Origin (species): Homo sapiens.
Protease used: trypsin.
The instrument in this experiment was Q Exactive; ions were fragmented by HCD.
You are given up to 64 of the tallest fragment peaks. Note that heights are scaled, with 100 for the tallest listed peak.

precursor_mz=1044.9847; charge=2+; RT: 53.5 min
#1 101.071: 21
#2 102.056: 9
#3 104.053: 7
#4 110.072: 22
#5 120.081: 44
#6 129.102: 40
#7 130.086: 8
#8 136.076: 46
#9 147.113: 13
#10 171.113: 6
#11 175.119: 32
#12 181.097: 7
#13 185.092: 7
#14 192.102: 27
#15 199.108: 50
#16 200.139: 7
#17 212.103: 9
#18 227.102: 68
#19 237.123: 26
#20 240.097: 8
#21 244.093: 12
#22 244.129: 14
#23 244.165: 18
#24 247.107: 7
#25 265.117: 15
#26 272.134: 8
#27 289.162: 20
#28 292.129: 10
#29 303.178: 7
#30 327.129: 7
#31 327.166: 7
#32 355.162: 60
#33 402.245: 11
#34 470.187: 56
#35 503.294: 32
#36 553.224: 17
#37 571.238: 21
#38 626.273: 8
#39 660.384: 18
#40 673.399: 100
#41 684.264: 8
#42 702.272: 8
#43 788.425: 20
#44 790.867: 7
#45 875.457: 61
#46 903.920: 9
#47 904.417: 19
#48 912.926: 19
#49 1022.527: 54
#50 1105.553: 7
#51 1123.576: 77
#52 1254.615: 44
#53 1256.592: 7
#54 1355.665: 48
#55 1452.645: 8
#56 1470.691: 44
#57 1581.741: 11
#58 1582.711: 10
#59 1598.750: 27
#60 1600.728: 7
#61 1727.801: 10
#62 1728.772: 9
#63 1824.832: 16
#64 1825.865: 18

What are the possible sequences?
YTPEQDTMTFSDGLTLNR, probability 99%

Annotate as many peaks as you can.
immonium Q (101.071) | immonium E (102.056) | immonium M (104.053) | immonium F (120.081) | immonium Y (136.076) | internal GL (171.113) | y1 (175.119) | internal TP-H2O (181.097) | internal TP (199.108) | internal PE (227.102) | a2 (237.123) | internal QD (244.093) | b2-H2O (247.107) | b2 (265.117) | y2-NH3 (272.134) | y2 (289.162) | internal PEQ (355.162) | y3 (402.245) | internal PEQD (470.187) | y4 (503.294) | internal PEQDT (571.238) | y6 (673.399) | internal PEQDTM (702.272) | y7 (788.425) | y14-H2O++ (790.867) | y8 (875.457) | y16-H2O++ (903.920) | y16-NH3++ (904.417) | y16++ (912.926) | y9 (1022.527) | y10 (1123.576) | y11 (1254.615) | y12 (1355.665) | y13 (1470.691) | y14 (1598.750) | y15 (1727.801) | y16 (1824.832)

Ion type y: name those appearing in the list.
y1, y2, y3, y4, y6, y7, y8, y9, y10, y11, y12, y13, y14, y15 and y16.

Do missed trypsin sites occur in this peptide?
None.